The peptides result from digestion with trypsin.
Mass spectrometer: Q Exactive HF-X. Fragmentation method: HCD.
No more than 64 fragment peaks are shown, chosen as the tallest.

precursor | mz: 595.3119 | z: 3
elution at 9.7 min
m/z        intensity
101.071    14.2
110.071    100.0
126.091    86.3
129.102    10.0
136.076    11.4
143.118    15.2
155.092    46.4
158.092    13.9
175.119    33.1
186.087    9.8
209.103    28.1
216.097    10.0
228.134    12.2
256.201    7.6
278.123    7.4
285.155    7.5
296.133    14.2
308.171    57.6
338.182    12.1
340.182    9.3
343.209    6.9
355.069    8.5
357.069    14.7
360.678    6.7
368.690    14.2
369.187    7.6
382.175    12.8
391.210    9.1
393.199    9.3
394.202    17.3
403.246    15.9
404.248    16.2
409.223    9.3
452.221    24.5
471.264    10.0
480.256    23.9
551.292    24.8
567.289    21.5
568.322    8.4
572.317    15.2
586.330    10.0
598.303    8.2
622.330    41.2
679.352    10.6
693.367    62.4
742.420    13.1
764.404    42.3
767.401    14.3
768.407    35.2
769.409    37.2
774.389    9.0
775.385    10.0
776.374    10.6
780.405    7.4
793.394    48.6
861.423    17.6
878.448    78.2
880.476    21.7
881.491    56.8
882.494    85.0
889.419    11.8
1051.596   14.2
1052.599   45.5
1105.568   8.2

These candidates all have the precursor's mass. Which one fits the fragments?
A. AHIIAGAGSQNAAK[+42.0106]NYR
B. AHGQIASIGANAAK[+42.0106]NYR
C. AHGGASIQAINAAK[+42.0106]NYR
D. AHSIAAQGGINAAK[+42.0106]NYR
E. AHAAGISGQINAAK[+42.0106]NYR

AHSIAAQGGINAAK[+42.0106]NYR, candidate D. Matches among the b and y ions: 8 for A, 8 for B, 9 for C, 17 for D and 9 for E.

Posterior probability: 0.99
Peak annotations: imm. Q = 101.071; imm. H = 110.071; imm. K(ac)-NH3 = 126.091; imm. Y = 136.076; imm. K(ac) = 143.118; y1-NH3 = 158.092; y1 = 175.119; int(QG) = 186.087; b2 = 209.103; int(IN) = 228.134; b3-H2O = 278.123; int(K[+42.0106]N) = 285.155; b3 = 296.133; y2 = 338.182; b7++ = 340.182; b8++ = 368.690; b4-H2O = 391.210; b4 = 409.223; y3 = 452.221; b5 = 480.256; b6 = 551.292; y4 = 622.330; b7 = 679.352; y5 = 693.367; y6 = 764.404; b9-H2O = 775.385; b9-NH3 = 776.374; b9 = 793.394; y7-NH3 = 861.423; y7 = 878.448; y10 = 1105.568